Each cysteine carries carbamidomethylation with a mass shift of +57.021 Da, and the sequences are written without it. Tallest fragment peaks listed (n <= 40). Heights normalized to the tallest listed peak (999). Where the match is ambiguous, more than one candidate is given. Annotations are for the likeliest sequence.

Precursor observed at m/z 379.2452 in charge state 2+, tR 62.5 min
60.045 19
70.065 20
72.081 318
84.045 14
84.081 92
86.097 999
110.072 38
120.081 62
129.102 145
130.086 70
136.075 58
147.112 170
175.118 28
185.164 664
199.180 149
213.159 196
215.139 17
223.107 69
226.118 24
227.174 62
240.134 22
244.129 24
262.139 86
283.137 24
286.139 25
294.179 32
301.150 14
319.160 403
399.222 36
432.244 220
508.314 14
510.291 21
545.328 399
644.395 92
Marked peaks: 72.08 V immonium; 84.08 K-NH3 immonium; 86.10 L/I immonium; 129.10 y1-H2O; 130.09 y1-NH3; 147.11 y1; 185.16 a2; 199.18 internal LI-CO; 213.16 b2; 227.17 internal LI; 244.13 y2-H2O; 262.14 y2; 286.14 internal IGD; 301.15 y3-H2O; 319.16 y3; 399.22 internal LIGD; 432.24 y4; 545.33 y5; 644.40 y6
Candidates:
  LVLIGDK (prob. 0.99)
Theoretical neutral mass: 756.4745 Da; Explained intensity: 90%; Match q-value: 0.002; Source protein: F-ATPase gamma subunit (MEDL_4040, A0A8S3PYB2); Position in protein: 106-112; Observed mass: 756.476 Da

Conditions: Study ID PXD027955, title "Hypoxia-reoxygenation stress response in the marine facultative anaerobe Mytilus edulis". The specimen is from Mytilus edulis. Recorded for this sample: material: digestive gland mitochondria; extract: phosphoprotein enrichment; treatment: hypoxia-reoxygenation (10 min anoxia, 15 min reoxygenation). For digestion, trypsin was used. Acquisition instrument: Q Exactive.